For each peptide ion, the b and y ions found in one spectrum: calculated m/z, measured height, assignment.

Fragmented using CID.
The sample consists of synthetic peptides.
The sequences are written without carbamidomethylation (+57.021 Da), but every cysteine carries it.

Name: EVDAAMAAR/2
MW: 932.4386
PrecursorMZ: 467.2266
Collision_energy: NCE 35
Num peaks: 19
175.119 50 y1
224.620 2 y4^2
229.118 10 b2
246.156 36 y2
260.139 3 y5^2
317.193 88 y3
344.145 10 b3
353.171 45 y7^2
402.705 41 y8^2
415.182 13 b4
448.234 100 y4
486.219 12 b5
519.271 59 y5
590.308 15 y6
617.260 14 b6
688.297 4 b7
705.335 34 y7
759.334 11 b8
804.403 2 y8

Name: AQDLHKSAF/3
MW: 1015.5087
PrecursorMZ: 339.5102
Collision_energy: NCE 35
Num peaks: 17
166.086 67 y1
200.103 16 b2
237.123 6 y2
283.140 10 b5^2
295.158 29 y5^2
315.130 33 b3
324.155 63 y3
351.700 98 y6^2
390.704 27 b7^2
409.214 100 y7^2
426.222 93 b8^2
428.214 4 b4
452.250 46 y4
473.243 42 y8^2
565.273 1 b5
589.309 4 y5
702.393 1 y6

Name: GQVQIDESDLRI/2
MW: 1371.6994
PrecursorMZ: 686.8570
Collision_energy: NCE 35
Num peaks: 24
285.156 13 b3
288.203 16 y2
401.287 34 y3
413.214 9 b4
424.211 3 y7^2
480.753 2 y8^2
516.314 14 y4
526.298 29 b5
544.783 6 y9^2
594.317 27 y10^2
603.346 27 y5
621.310 90 b11^2
641.325 15 b6
658.346 5 y11^2
732.389 22 y6
770.368 11 b7
847.416 100 y7
857.400 8 b8
960.500 58 y8
972.427 10 b9
1085.511 14 b10
1088.558 47 y9
1187.627 20 y10
1241.612 1 b11

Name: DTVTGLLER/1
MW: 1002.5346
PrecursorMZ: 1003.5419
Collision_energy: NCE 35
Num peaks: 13
304.162 1 y2
316.150 1 b3
417.198 1 b4
417.246 1 y3
474.219 1 b5
530.330 1 y4
587.304 6 b6
587.351 6 y5
688.399 2 y6
700.388 1 b7
787.467 3 y7
829.430 1 b8
888.515 100 y8

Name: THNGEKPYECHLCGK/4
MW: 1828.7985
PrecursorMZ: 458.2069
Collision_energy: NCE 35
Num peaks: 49
147.113 3 y1
177.082 1 b3^2
204.134 3 y2
205.441 1 y5^3
223.110 1 b6^3
239.114 23 b2
239.128 23 y4^2
258.784 1 y6^3
270.114 2 b5^2
307.658 7 y5^2
334.162 3 b6^2
353.157 5 b3
356.153 1 y8^3
364.165 14 y3
387.673 22 y6^2
388.504 73 y9^3
406.173 3 b10^3
410.178 7 b4
451.860 64 b11^3
452.194 64 y7^2
464.220 2 b8^2
474.216 1 y11^3
477.249 19 y4
489.554 3 b12^3
493.224 11 y12^3
528.741 11 b9^2
531.238 77 y13^3
533.726 17 y8^2
539.221 34 b5
542.898 9 b13^3
561.905 5 b14^3
576.924 25 y14^3
582.252 100 y9^2
608.756 8 b10^2
614.308 12 y5
646.300 5 y10^2
667.316 6 b6
677.286 6 b11^2
710.821 2 y11^2
733.828 3 b12^2
739.332 4 y12^2
764.369 1 b7
774.339 3 y6
796.353 1 y13^2
903.381 3 y7
927.432 1 b8
1056.474 1 b9
1066.444 1 y8
1163.497 1 y9

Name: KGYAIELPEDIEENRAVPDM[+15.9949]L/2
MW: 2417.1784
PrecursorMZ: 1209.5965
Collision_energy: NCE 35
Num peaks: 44
349.187 1 b3
394.164 1 y3
420.224 3 b4
491.217 23 y4
533.308 12 b5
590.285 2 y5
595.280 1 y10^2
615.324 1 b11^2
662.351 14 b6
744.367 1 b13^2
773.856 1 y13^2
775.435 50 b7
801.388 1 b14^2
817.424 2 y7
822.383 1 y14^2
872.488 2 b8
879.439 4 b15^2
914.957 4 b16^2
931.467 10 y8
943.446 1 y16^2
964.492 54 b17^2
1001.530 7 b9
1013.018 3 b18^2
1035.507 1 y18^2
1060.509 9 y9
1070.531 60 b19^2
1116.557 32 b10
1144.049 8 b20^2
1145.549 9 y20^2
1189.552 7 y10
1229.641 5 b11
1302.636 30 y11
1358.684 6 b12
1417.663 9 y12
1487.726 10 b13
1546.705 3 y13
1601.769 2 b14
1643.758 100 y14
1756.842 24 y15
1757.870 13 b15
1828.908 3 b16
1885.885 12 y16
1927.976 47 b17
1998.969 4 y17

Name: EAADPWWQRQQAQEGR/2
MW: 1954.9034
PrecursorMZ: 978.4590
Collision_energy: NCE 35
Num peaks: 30
361.183 1 y3
484.204 1 b5
486.752 1 y8^2
489.242 1 y4
550.781 1 y9^2
560.279 1 y5
643.821 1 y10^2
670.283 1 b6
688.337 1 y6
698.823 1 b11^2
734.342 1 b12^2
736.861 1 y11^2
785.387 100 y12^2
798.371 1 b13^2
816.396 1 y7
842.901 1 y13^2
856.362 1 b7
862.892 1 b14^2
878.419 1 y14^2
891.403 1 b15^2
972.497 1 y8
1100.556 1 y9
1140.522 1 b9
1268.581 1 b10
1286.635 1 y10
1396.639 1 b11
1467.676 1 b12
1595.735 1 b13
1724.778 1 b14
1781.799 1 b15

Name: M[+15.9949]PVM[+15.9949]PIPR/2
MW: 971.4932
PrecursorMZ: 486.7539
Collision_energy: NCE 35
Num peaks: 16
175.119 4 y1
241.658 1 y4^2
245.095 19 b2
272.172 55 y2
315.176 5 y5^2
344.164 32 b3
364.710 31 y6^2
385.256 7 y3
413.236 20 y7^2
482.309 70 y4
491.199 1 b4
629.344 100 y5
701.336 17 b6
728.412 31 y6
798.389 1 b7
825.465 14 y7

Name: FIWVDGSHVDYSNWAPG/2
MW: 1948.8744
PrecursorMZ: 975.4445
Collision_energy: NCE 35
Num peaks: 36
430.208 3 y4
447.239 3 b3
521.261 1 b9^2
544.251 1 y5
546.307 3 b4
573.254 1 y10^2
616.770 2 y11^2
631.283 2 y6
660.306 2 b11^2
661.334 1 b5
702.794 1 y13^2
718.356 1 b6
752.329 1 y14^2
760.844 4 b13^2
794.347 4 y7
805.388 1 b7
845.368 13 y15^2
853.884 15 b14^2
889.402 100 b15^2
901.910 2 y16^2
909.374 4 y8
937.928 9 b16^2
942.447 5 b8
1041.515 2 b9
1145.501 1 y10
1156.542 6 b10
1232.533 4 y11
1289.555 3 y12
1319.605 7 b11
1404.582 9 y13
1406.638 3 b12
1503.650 3 y14
1520.680 5 b13
1689.729 1 y15
1706.760 11 b14
1777.797 67 b15